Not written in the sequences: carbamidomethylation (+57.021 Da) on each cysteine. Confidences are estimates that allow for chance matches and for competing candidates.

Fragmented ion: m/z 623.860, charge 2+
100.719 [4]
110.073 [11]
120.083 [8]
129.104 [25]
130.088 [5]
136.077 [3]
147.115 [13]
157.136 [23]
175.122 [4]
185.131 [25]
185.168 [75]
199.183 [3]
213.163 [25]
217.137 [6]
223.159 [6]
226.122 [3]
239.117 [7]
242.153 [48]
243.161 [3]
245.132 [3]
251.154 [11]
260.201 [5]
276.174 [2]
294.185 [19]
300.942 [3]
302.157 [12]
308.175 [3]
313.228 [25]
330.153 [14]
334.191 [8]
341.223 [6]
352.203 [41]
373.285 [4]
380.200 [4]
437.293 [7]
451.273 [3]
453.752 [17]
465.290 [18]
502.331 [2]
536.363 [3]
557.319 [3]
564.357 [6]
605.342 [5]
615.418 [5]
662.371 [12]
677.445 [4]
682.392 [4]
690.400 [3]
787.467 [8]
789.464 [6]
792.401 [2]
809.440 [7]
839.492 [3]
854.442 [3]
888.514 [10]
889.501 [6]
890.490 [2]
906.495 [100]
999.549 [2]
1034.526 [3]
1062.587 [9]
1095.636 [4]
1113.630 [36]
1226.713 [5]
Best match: AIGVPFGPLYGR (0.99)
Calculated monoisotopic mass: 1245.6870 Da; Share of listed intensity explained: 38%; Cleavages seen: 6 of 11; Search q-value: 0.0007; From protein: Ribonuclease Z (rnz, A0A2R8A0D5); Taxon: Carnobacterium divergens; Measured neutral mass: 1245.705 Da
Identified fragments: y8 (906.495), b3 (242.153), b2 (185.131), a4 (313.228), a2 (157.136), y8++ (453.752), y6 (662.371), y10 (1062.587), immonium F (120.083), y7 (809.440), b4 (341.223), y1 (175.122), immonium Y (136.077)

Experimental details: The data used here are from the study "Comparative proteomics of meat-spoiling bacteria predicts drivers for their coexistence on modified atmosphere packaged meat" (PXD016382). Recorded for this sample: material: bacterial cells; medium: meat simulation medium; time: exponential growth phase. Digested with trypsin. The mass spectrometer used was Q Exactive HF-X, with HCD as the fragmentation method.